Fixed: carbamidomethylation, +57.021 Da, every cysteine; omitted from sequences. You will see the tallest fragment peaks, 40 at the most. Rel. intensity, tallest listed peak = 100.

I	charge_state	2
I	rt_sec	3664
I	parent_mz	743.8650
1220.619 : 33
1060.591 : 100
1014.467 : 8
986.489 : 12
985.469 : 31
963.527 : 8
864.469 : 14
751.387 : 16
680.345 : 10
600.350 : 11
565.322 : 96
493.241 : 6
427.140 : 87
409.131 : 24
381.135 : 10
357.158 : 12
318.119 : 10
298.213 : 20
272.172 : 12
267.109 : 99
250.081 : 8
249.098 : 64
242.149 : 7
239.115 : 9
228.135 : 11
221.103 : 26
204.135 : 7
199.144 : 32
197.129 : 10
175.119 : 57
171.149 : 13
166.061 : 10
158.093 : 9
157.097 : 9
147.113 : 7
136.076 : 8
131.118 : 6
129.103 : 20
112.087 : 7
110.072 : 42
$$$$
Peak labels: y1 +R 175.12, y5 565.32, y6 +D 680.35, y7 +A 751.39, y8 +L 864.47, y10 +PV 1060.59, y11 +C 1220.62, b2 +EH 267.11, b3 +C 427.14, y1-NH3 158.09, b2-H2O 249.10, b3-H2O 409.13, a2 239.12, int PV 197.13, int CPV 357.16, immonium H 110.07, immonium R-NH3 112.09
Peptide: EHCPVLADGPVHR
Estimated confidence: 99%
Chemical formula: C63H99N21O19S; Calculated mass: 1485.7147 Da; Precursor error: +0.5 ppm; Intensity explained: 70%; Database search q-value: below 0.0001; Neutral mass: 1485.715 Da

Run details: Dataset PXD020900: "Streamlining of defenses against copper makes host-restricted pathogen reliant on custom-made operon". Biological source: Bordetella bronchiseptica. The sample: material: cells; medium: Stainer-Scholte medium. Digest: trypsin. Measured on Q Exactive.